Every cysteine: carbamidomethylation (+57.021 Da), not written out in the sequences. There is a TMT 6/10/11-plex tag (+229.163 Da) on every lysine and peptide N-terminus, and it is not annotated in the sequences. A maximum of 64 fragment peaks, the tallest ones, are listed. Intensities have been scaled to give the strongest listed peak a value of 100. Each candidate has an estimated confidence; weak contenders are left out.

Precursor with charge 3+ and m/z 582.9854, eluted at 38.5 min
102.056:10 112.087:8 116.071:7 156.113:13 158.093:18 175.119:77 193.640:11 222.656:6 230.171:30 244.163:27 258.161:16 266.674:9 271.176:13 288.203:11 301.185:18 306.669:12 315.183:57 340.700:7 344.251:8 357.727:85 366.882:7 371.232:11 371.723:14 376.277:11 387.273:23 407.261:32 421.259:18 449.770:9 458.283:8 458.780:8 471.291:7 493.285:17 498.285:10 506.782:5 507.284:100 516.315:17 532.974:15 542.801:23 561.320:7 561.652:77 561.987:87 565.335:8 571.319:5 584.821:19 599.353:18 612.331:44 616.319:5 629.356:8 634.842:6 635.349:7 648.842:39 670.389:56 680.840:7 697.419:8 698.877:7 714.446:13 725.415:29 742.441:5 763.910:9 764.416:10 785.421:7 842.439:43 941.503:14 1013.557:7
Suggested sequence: RENIVGDAM(+15.99)EVLR
Conf.: very strong
Molecular formula: C70[13C]4H128N21[15N]O24S
Theoretical neutral mass: 1745.9297 Da
Mass error: +2.7 ppm
Intensity explained: 68%
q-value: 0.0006
From protein: Probable E3 ubiquitin-protein ligase HERC4 (Herc4, Q6PAV2)
Location: 715-727
Residues whose order the peaks leave open: none
Explained peaks:
175.119,y1
288.203,y2
387.273,y3
516.315,y4
193.640,b1²⁺
258.161,b2²⁺
629.356,b3
315.183,b3²⁺
742.441,b4
371.723,b4²⁺
421.259,b5²⁺
449.770,b6²⁺
1013.557,b7
507.284,b7²⁺
542.801,b8²⁺
616.319,b9²⁺
680.840,b10²⁺
158.093,y1-NH3
271.176,y2-NH3
599.353,y5-CH4SO
670.389,y6-CH4SO
785.421,y7-CH4SO
842.439,y8-CH4SO
941.503,y9-CH4SO
498.285,b2-NH3
612.331,b3-NH3
306.669,b3-NH3²⁺
725.415,b4-NH3
714.446,a4
561.652,precursor-CH4SO³⁺
102.056,imm E
112.087,imm R-NH3
230.171,cleaved tag
561.987,precursor-CH4SO³⁺ 13C

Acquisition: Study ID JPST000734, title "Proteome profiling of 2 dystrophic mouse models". The sample originates from Mus musculus. The sample: strain: C57BL/6 background; material: tibialis anterior muscle; health: mixed: healthy and Duchenne muscular dystrophy models; time: 80 weeks of age; multiplexed genotypes: wild type, mdx, mdx52 (3 mice each); fraction: IEF fraction 56. Enzyme used for proteolysis: trypsin. Which instrument and fragmentation? Q Exactive and HCD.